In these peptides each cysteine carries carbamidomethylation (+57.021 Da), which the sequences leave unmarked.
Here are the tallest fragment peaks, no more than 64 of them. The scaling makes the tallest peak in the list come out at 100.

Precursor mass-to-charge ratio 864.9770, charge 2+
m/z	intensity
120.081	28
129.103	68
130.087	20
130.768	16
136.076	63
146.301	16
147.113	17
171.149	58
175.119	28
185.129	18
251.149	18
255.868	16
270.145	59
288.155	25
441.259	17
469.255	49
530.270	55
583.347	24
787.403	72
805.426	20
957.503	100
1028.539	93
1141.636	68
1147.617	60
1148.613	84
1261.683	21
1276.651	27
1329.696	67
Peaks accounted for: [(120.081, "immonium F"), (175.119, "y(1)"), (185.129, "b(2)"), (441.259, "a(4)"), (469.255, "b(4)"), (787.403, "y(7)-H2O"), (805.426, "y(7)"), (1147.617, "y(10)"), (1148.613, "y(10) M+1")]
Best candidate: IAFHILQTPTFDVAR
Chance of being right: 90%
Other candidates: nothing close
PTMs: none
Chemical formula: C81H125N21O21
Calculated monoisotopic mass: 1727.9359 Da
Mass error: +2.1 ppm
Intensity explained: 31%
Bonds covered: 5 of 14
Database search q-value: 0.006
Source protein: Recombination mediator RecR (recR, A0ACD4B3I4)
Residues: 27-41
Neutral mass: 1727.939 Da
Order taken from the database: I1-A2, F3-H4, L6-T8, P9-A14

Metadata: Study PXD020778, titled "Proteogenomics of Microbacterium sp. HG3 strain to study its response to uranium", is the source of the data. The biological source of the sample is Microbacterium sp. Sample details: strain: HG3. Protease used: trypsin. Data acquired on Q Exactive HF.